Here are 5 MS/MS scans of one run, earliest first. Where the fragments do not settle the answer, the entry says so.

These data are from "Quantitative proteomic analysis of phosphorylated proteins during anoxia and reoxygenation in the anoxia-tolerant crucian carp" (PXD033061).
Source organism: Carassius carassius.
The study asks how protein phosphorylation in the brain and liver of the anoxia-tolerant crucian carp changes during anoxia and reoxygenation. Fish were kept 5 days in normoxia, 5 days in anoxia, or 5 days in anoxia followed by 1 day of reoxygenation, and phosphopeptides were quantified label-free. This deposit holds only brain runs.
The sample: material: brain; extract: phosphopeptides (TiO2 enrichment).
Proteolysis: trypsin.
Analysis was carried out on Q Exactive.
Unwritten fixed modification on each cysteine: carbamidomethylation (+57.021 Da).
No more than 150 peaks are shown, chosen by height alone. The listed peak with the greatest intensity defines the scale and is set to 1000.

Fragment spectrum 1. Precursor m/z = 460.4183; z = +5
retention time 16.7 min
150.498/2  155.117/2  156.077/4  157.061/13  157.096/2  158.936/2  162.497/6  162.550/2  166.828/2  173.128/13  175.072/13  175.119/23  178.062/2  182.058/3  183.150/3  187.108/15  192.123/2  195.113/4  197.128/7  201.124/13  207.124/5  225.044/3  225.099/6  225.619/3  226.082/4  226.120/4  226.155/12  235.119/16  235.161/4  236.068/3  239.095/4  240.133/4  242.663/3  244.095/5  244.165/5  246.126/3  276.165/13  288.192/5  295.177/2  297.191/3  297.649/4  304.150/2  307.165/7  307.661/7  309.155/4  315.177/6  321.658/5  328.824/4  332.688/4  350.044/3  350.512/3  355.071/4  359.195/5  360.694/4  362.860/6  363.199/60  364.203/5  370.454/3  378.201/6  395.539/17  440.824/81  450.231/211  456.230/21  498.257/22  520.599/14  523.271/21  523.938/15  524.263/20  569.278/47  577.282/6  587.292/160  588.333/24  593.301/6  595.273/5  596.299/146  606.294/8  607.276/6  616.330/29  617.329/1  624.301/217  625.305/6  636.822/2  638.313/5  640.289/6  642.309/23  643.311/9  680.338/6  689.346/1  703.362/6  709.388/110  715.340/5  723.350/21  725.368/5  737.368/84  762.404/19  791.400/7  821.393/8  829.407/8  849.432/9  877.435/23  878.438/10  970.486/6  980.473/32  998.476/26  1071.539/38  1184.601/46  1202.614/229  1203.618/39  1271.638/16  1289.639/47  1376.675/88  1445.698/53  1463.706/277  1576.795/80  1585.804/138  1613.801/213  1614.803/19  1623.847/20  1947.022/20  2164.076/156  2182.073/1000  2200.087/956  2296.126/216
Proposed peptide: GS[Phospho]FRGHLSSSPQRPHHSSTR (prob. 0.75) / GSFRGHLS[Phospho]SSPQRPHHSSTR (prob. 0.20)
These differ only in where the modification sits.
From protein: Myelin basic protein (mbpa, A0A6P6RKG4)
Fragment assignments, assuming the first: y1 +R = 175.119, y2 +T = 276.165, y3 +S = 363.199, y4 +S = 450.231, y4++ = 225.619, y5 +H = 587.292, y7 +PH = 821.393, y10 +PQR = 1202.614, y11 +S = 1289.639, y12 +S = 1376.675, y13 +S = 1463.706, y14 +L = 1576.795, y5-H2O = 569.278, y10-H2O = 1184.601, y10-NH3++ = 593.301, y11-H2O = 1271.638, y11-NH3++ = 636.822, y12-NH3++ = 680.338, y13-H2O = 1445.698, y13-H2O++ = 723.350, y16-NH3++ = 877.435, b6-H3PO4 = 624.301, b9-H3PO4++ = 456.230, b10-H3PO4 = 998.476, b15-H3PO4 = 1613.801, p-H3PO4^5 = 440.824, int FRGH = 498.257, int PQRPH = 616.330, y3 isotope = 364.203, int PQRPH isotope = 617.329, b6-H3PO4 isotope = 625.305, y10 isotope = 1203.618, b15-H3PO4 isotope = 1614.803

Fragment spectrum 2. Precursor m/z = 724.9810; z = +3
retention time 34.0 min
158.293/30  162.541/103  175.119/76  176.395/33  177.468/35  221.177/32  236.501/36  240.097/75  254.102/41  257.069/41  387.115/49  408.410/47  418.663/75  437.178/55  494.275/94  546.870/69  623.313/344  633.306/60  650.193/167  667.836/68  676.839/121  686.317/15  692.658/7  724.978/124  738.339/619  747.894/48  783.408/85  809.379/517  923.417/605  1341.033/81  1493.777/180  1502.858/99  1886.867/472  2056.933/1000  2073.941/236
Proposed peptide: S[Phospho]TSKTKECTFNADEGYVR (prob. 0.30) / STS[Phospho]KTKECTFNADEGYVR (prob. 0.25) / STSKT[Phospho]KECTFNADEGYVR (prob. 0.15) / ST[Phospho]SKTKECTFNADEGYVR (prob. 0.15) / none of these (prob. 0.15)
These differ only in where the modification sits.
From protein: Echinoderm microtubule-associated protein-like 2 isoform X3 (LOC113058542, A0A6P6LCD6)
Fragment assignments, assuming the first: y1 +R = 175.119, y4 +GYV = 494.275, y5 +E = 623.313, y6 +D = 738.339, y7 +A = 809.379, y8 +N = 923.417, y16-H2O = 1886.867, p+++ = 724.978

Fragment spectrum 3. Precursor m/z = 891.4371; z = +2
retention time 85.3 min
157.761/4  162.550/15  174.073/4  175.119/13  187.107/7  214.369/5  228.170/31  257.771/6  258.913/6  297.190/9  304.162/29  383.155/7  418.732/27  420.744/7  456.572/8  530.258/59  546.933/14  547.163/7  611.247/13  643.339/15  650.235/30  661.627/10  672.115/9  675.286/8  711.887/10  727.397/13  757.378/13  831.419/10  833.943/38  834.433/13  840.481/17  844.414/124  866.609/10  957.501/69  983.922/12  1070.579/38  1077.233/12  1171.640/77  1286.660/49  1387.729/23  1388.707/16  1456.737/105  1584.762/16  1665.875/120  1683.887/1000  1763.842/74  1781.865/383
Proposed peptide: KVS[Phospho]TDTLISNLPEER (prob. 0.85) / KVST[Phospho]DTLISNLPEER (prob. 0.10)
These differ only in where the modification sits.
Calculated mass: 1780.8608 Da
Fragment assignments, assuming the first: y1 +R = 175.119, y2 +E = 304.162, y4 +PE = 530.258, y5 +L = 643.339, y6 +N = 757.378, y7 +S = 844.414, y8 +I = 957.501, y9 +L = 1070.579, y10 +T = 1171.640, y11 +D = 1286.660, y12 +T = 1387.729, b2 +KV = 228.170, b5 +S[Phospho]TD = 611.247, y13-H3PO4 = 1456.737, b3-H3PO4 = 297.190, b7-H3PO4 = 727.397, b8-H3PO4 = 840.481, b8-H3PO4++ = 420.744, p = 1781.865

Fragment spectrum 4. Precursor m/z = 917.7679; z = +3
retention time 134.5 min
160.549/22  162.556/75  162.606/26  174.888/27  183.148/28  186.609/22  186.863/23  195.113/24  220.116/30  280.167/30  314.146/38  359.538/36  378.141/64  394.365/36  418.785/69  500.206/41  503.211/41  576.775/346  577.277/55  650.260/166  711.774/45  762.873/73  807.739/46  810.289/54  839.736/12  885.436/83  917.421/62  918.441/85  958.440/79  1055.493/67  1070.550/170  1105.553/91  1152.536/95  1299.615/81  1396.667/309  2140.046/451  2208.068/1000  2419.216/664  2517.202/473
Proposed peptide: FS[Phospho]PLSPFEEIKPFPPHAGTCIGDK (prob. 0.55) / FSPLS[Phospho]PFEEIKPFPPHAGTCIGDK (prob. 0.35)
These differ only in where the modification sits.
From protein: LOW QUALITY PROTEIN: microtubule-associated protein 1A-like (LOC113106275, A0A6P6PRR7)
Fragment assignments, assuming the first: y9 = 958.440, y10 +P = 1055.493, y11 +P = 1152.536, y11++ = 576.775, y12 +F = 1299.615, y13 +P = 1396.667, y14++ +K = 762.873, y19 = 2140.046, y22-H2O = 2419.216, b3-H3PO4 = 314.146, int PP = 195.113, int S[Phospho]PL = 378.141, int PFEE = 503.211, y11++ isotope = 577.277

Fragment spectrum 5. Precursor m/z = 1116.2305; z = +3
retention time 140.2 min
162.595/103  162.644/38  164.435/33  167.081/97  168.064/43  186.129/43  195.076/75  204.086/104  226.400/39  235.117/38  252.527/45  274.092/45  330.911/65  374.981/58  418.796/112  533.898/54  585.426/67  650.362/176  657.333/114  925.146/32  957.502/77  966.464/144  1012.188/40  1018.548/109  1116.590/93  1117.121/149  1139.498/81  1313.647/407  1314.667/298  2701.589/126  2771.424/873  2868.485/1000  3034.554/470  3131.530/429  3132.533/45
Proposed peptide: TLPS[Phospho]PPPDETPVPIVTQAIPHIYTSPGASQR (prob. 0.40) / TLPSPPPDET[Phospho]PVPIVTQAIPHIYTSPGASQR (prob. 0.10) / T[Phospho]LPSPPPDETPVPIVTQAIPHIYTSPGASQR (prob. 0.05) / none of these (prob. 0.45)
These differ only in where the modification sits.
Fragment assignments, assuming the first: y9 = 966.464, y12 +PHI = 1313.647, y12++ = 657.333, y19++ = 1018.548, y26 = 2771.424, y27 +P = 2868.485, y29-H3PO4 = 3034.554, int PH = 235.117